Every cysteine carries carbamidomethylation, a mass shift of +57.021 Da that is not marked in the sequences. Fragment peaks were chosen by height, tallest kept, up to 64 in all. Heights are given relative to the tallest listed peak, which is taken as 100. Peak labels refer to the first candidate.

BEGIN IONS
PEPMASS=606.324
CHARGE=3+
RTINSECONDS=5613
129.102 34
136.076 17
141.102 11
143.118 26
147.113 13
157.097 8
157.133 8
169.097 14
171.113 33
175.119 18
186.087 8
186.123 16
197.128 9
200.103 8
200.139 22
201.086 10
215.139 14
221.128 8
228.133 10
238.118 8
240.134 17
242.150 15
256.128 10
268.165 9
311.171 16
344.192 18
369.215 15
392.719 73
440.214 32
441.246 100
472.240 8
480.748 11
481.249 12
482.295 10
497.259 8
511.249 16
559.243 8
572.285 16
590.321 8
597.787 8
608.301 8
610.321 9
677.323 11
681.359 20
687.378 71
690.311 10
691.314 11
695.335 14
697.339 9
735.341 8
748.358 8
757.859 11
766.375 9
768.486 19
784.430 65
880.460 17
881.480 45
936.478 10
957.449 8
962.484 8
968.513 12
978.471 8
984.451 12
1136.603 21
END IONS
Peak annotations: {"175.119": "y1", "590.321": "y6", "687.378": "y7", "344.192": "y7²⁺", "784.430": "y8", "392.719": "y8²⁺", "881.480": "y9", "441.246": "y9²⁺", "968.513": "y10", "1136.603": "y12", "171.113": "b2", "242.150": "b3", "681.359": "b8", "936.478": "b11", "143.118": "a2", "141.102": "internal AP-CO", "169.097": "internal AP", "201.086": "internal AE", "238.118": "internal PAS-H2O", "240.134": "internal APA", "256.128": "internal PAS", "268.165": "internal VAP", "311.171": "internal APAA", "440.214": "internal PAAAE"}
Top candidate: AVAPAAAEPASPPPAATATR
How sure: very likely
Chemical formula: C79H129N23O26
Theoretical neutral mass: 1815.9479 Da
Bonds covered: 9 of 19
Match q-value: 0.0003
Specificity: one end was not made by the enzyme
Order not shown by the fragments: A1-V2, P4-E8, P9-A10, A15-T19

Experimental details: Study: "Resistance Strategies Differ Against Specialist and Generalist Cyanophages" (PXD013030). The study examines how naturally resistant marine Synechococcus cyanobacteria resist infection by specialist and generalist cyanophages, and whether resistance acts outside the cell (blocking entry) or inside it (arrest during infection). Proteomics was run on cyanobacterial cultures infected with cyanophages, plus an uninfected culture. Sample details: organism: Synechococcus; treatment: cyanophage infection. Proteolysis was carried out with trypsin. Precursors were fragmented using HCD; instrument: Q Exactive.